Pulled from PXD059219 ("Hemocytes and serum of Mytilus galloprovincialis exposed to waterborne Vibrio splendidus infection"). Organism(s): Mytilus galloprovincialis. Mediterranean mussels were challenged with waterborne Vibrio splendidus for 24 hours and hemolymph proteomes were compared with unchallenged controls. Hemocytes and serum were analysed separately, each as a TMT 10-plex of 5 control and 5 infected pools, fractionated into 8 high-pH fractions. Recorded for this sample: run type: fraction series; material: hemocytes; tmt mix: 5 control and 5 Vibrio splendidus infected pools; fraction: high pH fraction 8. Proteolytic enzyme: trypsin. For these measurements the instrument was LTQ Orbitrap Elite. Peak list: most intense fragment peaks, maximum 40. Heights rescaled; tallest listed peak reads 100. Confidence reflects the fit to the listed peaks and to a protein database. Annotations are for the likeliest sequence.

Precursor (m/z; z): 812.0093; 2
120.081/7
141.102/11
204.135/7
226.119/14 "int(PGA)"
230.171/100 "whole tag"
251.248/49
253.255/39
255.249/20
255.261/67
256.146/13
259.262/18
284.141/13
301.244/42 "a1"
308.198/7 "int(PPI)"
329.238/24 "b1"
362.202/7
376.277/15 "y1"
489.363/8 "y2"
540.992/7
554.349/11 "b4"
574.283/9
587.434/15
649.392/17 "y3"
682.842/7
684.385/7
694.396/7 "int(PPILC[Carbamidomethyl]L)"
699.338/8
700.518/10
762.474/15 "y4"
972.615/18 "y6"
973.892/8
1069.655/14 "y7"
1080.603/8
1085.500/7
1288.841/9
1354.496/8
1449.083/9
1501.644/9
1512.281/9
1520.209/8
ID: [TMT6plex]-VPGAPPILC[Carbamidomethyl]LK[TMT6plex] (confident, 99%)
Calculated monoisotopic mass: 1621.9995 Da
Share of listed intensity explained: 43%
Cleavages seen: 7 of 10
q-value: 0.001
Protein match: Selenoprotein F/M domain-containing protein (MGAL_10B046878, A0A8B6G4G0)
Residues the ladder does not order: P2-A4, P6-I7